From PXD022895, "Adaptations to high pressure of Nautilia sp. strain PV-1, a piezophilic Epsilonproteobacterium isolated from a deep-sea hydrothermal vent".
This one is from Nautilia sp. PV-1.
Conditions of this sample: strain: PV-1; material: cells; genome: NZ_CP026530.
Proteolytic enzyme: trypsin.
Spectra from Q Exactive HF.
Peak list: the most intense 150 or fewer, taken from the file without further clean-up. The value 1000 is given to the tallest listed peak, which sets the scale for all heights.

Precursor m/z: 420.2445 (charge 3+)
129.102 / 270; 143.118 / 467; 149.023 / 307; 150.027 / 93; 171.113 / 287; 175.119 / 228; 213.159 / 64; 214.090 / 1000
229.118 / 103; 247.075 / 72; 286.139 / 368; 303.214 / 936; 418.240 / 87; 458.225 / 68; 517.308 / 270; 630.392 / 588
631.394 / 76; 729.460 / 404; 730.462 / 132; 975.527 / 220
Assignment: LGLDMVIVDKR - 0.99
Chemical formula: C55H99N15O16S; Theoretical neutral mass: 1257.7115 Da; Mass error: +0.1 ppm; Backbone bonds with an ion: 8 of 10; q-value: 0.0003; Precursor neutral mass: 1257.712 Da; Residues the ladder does not order: L1-G2, D4-M5
Ions assigned:
ion	m/z
a2+	143.118
b2+	171.113
y1+	175.119
int. VI	213.159
int. LD	229.118
int. DM	247.075
int. GLD	286.139
y2+	303.214
y3+	418.240
y4+	517.308
y5+	630.392
y5+ M+1	631.394
y6+	729.460
y6+ M+1	730.462
y8+	975.527